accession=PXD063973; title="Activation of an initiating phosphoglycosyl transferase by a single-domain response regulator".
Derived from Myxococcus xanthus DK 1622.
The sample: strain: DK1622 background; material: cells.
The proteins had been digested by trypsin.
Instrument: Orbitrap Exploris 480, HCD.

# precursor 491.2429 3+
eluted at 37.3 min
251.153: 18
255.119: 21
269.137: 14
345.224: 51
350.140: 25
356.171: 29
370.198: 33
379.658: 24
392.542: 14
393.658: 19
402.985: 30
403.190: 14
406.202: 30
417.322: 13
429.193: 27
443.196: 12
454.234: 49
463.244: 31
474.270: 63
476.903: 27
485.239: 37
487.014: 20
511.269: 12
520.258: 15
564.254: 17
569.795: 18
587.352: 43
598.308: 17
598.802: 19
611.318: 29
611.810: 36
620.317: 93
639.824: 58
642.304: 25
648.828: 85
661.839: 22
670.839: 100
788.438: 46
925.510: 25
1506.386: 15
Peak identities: y12^2 = 670.839; y11^2 = 620.317; y4 = 474.270; y3 = 345.224; y5 = 587.352; precursor-18^3 = 485.239; y11-17^2 = 611.810; y11-18^2 = 611.318; y12-18^2 = 661.839; y10^2 = 569.795; y9^2 = 520.258
Peptide call: MTTVIDSVLEGLR plus a calcium ion in place of two protons (+37.947 Da), site not determined [90%]
Source protein: adenosine deaminase (add, Q1DC52)
Protein positions: 114-126
Observed mass: 1470.707 Da